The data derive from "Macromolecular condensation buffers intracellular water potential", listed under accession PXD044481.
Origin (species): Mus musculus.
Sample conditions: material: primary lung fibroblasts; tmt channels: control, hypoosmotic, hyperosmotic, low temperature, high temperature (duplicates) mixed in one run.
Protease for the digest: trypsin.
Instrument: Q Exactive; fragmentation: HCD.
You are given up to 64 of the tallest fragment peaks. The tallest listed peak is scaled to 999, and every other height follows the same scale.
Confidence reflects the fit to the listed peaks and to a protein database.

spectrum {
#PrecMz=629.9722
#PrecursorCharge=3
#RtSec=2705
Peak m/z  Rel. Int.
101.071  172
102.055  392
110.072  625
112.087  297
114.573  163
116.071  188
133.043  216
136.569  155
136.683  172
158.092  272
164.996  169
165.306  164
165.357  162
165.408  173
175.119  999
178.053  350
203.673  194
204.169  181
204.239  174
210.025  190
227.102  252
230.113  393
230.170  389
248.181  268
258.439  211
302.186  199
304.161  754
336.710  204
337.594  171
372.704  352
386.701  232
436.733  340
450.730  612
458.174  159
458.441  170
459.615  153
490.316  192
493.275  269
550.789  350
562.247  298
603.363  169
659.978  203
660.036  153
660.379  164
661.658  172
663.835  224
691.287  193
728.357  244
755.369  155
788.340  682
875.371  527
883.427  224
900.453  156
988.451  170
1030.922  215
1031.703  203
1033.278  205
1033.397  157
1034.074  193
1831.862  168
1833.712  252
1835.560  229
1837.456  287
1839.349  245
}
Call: (+229.16)-RPC(+57.02)EQISPEEEER [99%]
Modifications: a TMT 6/10/11-plex tag on the N-terminus and carbamidomethylation on C3 | Matched intensity: 45% | Source protein: Fos-related antigen 1 (Fosl1, P48755) | Taxon: Mus musculus
Peak annotations: 175.119 y1+ | 304.161 y2+ | 562.247 y4+ | 691.287 y5+ | 788.340 y6+ | 875.371 y7+ | 988.451 y8+ | 386.701 b4++ | 900.453 b5+ | 450.730 b5++ | 550.789 b7++ | 663.835 b9++ | 728.357 b10++ | 158.092 y1-NH3+ | 755.369 b4-NH3+ | 883.427 b5-NH3+ | 101.071 Imm-Q | 102.055 Imm-E | 112.087 Imm-R-NH3 | 133.043 Imm-C(cam) | 230.170 cleaved tag